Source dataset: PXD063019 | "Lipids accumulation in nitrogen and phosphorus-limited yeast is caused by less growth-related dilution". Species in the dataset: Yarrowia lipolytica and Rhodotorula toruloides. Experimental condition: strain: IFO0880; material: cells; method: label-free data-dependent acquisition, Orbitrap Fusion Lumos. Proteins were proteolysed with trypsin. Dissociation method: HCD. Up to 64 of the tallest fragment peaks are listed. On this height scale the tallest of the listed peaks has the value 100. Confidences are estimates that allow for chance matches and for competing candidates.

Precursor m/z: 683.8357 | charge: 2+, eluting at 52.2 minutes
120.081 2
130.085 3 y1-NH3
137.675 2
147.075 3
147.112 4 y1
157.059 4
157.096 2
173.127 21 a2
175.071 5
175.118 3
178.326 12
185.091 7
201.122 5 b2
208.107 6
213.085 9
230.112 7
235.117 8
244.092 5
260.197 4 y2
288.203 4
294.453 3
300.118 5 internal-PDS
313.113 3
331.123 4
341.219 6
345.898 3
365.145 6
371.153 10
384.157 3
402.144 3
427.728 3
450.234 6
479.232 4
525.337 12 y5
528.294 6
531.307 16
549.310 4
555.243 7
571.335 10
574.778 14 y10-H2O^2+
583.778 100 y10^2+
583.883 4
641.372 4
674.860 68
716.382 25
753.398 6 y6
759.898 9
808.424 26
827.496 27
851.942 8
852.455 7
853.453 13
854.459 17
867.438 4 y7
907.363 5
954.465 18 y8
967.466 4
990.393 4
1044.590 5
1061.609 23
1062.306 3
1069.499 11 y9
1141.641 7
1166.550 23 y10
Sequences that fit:
1) SLPDSNC[Nethylmaleimide]PPALK [99%]
PTMs: N-ethylmaleimide on C7; Formula: C59H95N15O20S; Calculated monoisotopic mass: 1365.6599 Da; Precursor mass error: -2.2 ppm; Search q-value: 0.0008; Order taken from the database: S1-L2, P8-A10